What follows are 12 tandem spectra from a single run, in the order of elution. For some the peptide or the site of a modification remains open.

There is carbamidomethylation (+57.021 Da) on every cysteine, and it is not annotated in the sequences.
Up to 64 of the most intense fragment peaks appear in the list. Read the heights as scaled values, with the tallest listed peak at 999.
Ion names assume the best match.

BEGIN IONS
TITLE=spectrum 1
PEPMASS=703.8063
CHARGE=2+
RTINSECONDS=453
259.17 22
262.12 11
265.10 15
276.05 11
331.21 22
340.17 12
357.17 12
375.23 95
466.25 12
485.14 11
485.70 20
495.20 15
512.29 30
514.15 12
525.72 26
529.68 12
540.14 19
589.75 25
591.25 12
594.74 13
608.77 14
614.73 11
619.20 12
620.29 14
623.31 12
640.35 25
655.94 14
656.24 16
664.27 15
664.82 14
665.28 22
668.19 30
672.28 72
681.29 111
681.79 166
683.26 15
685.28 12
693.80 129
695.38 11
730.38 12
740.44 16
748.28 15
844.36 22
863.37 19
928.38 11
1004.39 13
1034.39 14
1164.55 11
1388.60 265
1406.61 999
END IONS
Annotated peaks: -
Putative peptide: no confident match

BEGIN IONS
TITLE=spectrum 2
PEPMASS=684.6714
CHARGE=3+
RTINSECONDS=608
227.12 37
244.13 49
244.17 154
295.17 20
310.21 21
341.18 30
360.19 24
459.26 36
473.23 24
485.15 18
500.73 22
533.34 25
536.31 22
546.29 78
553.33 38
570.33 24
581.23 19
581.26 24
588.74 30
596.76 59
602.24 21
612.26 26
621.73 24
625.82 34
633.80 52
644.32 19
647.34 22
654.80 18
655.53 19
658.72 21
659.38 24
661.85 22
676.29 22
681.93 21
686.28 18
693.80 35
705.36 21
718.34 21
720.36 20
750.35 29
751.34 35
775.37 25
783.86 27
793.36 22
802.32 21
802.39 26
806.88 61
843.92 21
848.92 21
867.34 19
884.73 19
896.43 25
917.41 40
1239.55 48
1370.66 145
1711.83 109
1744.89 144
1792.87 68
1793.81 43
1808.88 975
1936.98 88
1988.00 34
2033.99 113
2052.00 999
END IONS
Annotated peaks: 244.17 [y2 +PK]; 473.23 [y4 +ND]; 802.39 [y7 +DTI]; 917.41 [y8 +D]; 1239.55 [y11 +HGQ]; 693.80 [y12²⁺ +M[Oxidation]]; 750.35 [y13²⁺ +I]; 806.88 [y14²⁺ +I]; 1711.83 [y15 +V]; 1936.98 [y17 +KP]; 244.13 [b2 +DK]; 341.18 [b3 +P]; 553.33 [b5 +VI]; 625.82 [b11²⁺]; 1808.88 [b16]; 718.34 [y13-CH4SO²⁺]; 1744.89 [y16-CH4SO]; 536.31 [b5-NH3]; 896.43 [b16-NH3²⁺]; 2052.00 [prec]; 570.33 [internal-PVIIM[Oxidation]]
Putative peptide: DKPVIIM[Oxidation]HGQDDTINDPK
Reliability: 99%
PTMs: oxidation on M7; Organism: Saccharomyces cerevisiae; Residues the ladder does not order: H8-Q10, D12-I14, N15-D16, P17-K18

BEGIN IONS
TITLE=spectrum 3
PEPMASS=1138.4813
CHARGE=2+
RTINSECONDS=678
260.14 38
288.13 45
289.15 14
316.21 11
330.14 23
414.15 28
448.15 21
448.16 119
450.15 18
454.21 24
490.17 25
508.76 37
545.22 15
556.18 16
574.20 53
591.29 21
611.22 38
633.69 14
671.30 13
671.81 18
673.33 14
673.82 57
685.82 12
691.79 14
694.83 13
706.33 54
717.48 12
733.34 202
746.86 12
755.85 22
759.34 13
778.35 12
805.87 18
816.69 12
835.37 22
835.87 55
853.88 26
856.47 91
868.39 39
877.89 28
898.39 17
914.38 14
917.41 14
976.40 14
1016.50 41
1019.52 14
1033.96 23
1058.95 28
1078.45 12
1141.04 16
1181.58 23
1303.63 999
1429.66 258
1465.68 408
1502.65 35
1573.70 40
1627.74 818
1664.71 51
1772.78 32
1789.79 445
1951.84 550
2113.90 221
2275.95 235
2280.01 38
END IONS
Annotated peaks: -
Putative peptide: unidentified

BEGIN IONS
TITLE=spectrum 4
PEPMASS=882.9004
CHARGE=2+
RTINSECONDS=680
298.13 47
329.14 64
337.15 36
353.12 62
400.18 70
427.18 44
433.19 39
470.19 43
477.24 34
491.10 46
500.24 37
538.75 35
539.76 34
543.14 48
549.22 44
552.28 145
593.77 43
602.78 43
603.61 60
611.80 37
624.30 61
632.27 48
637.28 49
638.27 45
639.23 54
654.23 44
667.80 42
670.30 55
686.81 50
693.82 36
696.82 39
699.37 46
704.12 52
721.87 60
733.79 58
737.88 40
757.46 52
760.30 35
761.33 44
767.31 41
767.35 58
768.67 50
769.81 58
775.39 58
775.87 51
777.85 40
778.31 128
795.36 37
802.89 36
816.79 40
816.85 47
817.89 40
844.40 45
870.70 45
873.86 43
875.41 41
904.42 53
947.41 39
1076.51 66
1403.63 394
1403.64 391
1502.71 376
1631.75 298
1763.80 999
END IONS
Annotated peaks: -
Putative peptide: unidentified

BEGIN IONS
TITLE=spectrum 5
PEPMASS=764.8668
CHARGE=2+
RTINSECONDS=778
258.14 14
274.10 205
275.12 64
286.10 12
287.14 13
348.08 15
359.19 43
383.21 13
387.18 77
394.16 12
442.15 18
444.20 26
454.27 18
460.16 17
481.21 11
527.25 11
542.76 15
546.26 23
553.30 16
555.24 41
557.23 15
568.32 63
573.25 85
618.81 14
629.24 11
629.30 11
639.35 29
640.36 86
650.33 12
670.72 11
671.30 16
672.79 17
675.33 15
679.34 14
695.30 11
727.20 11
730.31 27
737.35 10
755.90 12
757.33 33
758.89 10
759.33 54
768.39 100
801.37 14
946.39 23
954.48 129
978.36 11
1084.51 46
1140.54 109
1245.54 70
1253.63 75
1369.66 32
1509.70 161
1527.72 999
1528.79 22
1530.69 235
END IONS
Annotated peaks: -
Putative peptide: unknown

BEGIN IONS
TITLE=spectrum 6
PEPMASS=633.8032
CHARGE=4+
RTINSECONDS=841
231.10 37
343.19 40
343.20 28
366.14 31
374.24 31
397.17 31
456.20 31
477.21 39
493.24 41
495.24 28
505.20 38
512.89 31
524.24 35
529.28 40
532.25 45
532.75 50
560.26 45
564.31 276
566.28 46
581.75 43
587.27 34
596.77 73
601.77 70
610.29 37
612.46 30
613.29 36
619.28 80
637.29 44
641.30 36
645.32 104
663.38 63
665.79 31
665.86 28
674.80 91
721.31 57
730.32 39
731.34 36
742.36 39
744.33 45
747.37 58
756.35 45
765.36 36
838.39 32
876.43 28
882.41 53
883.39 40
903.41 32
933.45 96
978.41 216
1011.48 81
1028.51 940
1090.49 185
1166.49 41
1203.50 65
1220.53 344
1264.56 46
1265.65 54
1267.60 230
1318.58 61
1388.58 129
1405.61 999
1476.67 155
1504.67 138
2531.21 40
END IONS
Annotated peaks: -
Putative peptide: no peptide assigned

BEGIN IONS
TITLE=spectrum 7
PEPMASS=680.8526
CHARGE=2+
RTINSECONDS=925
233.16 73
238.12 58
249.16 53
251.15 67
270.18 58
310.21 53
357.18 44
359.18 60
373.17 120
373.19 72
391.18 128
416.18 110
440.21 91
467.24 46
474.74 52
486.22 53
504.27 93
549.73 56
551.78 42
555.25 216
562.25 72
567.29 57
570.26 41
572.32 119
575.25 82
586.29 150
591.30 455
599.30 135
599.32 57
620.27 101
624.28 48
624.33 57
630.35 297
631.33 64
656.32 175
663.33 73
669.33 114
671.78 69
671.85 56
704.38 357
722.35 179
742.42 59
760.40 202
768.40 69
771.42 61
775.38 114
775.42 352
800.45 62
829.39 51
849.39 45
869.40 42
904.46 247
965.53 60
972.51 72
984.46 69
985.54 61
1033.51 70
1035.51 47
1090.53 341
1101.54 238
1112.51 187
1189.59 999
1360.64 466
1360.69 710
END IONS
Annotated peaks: -
Putative peptide: unidentified

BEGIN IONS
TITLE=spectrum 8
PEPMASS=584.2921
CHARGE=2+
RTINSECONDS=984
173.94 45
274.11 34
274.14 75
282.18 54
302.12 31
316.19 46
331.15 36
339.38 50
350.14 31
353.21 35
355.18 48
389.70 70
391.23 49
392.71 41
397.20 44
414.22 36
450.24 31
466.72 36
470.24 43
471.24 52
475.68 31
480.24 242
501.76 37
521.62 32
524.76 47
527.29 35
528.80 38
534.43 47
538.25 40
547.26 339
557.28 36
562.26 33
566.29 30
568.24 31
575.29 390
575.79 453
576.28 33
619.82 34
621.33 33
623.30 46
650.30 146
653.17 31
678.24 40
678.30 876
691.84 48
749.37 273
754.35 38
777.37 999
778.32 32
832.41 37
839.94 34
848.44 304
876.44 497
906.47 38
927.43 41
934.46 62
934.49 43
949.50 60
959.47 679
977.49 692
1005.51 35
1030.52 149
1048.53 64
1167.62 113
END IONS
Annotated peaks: -
Putative peptide: unidentified

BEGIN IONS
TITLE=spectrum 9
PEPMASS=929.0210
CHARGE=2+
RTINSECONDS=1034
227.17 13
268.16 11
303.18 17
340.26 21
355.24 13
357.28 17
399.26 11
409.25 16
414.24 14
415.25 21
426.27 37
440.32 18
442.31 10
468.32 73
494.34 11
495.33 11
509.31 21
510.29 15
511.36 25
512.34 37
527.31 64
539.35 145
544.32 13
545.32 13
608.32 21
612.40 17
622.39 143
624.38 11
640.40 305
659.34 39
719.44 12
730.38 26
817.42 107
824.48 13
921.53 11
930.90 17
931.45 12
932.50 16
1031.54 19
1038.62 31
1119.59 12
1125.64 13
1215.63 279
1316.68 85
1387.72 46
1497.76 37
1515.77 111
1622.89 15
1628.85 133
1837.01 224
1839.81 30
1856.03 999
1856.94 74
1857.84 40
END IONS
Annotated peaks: -
Putative peptide: no peptide assigned

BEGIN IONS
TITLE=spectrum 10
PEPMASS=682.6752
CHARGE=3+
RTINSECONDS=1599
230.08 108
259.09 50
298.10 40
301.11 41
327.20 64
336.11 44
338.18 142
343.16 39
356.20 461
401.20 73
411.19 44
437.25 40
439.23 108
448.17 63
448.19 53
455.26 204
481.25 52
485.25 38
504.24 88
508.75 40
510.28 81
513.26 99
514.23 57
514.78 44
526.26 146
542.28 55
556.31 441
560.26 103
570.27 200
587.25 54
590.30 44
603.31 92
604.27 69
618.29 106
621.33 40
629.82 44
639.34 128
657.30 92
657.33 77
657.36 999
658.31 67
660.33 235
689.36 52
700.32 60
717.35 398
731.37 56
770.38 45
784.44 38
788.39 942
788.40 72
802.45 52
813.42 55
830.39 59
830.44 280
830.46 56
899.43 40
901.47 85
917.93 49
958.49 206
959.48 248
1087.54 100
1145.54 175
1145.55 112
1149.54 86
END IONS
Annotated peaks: -
Putative peptide: not identified

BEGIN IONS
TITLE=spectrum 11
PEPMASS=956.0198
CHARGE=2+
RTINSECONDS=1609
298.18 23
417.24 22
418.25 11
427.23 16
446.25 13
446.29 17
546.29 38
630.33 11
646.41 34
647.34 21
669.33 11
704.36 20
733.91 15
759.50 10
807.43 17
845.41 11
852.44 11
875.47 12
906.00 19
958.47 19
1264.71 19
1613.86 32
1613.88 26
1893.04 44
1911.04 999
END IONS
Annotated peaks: 446.29 [y4]; 646.41 [y6 +SL]; 759.50 [y7 +L]; 1264.71 [y12]; 733.91 [y14²⁺ +TT]; 1613.88 [y15 +F]; 298.18 [b3 +TPV]; 546.29 [b5 +FT]; 647.34 [b6 +T]; 704.36 [b7 +G]; 427.23 [b4-H2O]; 1911.04 [prec]
Putative peptide: TPVFTTGGDYILSLVSIK
Reliability: 90%
PTMs: none; Organism: Saccharomyces cerevisiae; Residues the ladder does not order: T1-V3, G8-I11, S13-L14, V15-K18

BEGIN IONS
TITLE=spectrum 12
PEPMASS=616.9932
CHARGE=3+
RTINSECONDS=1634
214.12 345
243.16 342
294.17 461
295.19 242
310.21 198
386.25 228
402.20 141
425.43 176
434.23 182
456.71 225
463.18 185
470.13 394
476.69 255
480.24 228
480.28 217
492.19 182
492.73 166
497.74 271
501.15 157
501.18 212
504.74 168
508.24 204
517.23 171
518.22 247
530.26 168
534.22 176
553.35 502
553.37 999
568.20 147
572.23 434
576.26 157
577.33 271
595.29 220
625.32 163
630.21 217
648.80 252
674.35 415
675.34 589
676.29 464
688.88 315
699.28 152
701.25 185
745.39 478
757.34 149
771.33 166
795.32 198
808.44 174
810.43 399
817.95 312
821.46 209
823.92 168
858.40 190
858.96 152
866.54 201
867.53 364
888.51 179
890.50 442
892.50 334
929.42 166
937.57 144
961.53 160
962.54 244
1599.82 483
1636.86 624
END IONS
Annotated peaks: -
Putative peptide: unassigned

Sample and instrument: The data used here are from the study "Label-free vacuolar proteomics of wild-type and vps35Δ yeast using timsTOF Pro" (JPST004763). The material is from Saccharomyces cerevisiae. Recorded for this sample: strain: BY4741; material: isolated vacuoles; genotype: vps35 deletion; time: stationary phase. Digestion enzyme: trypsin. The experiment used timsTOF Pro as its mass spectrometer.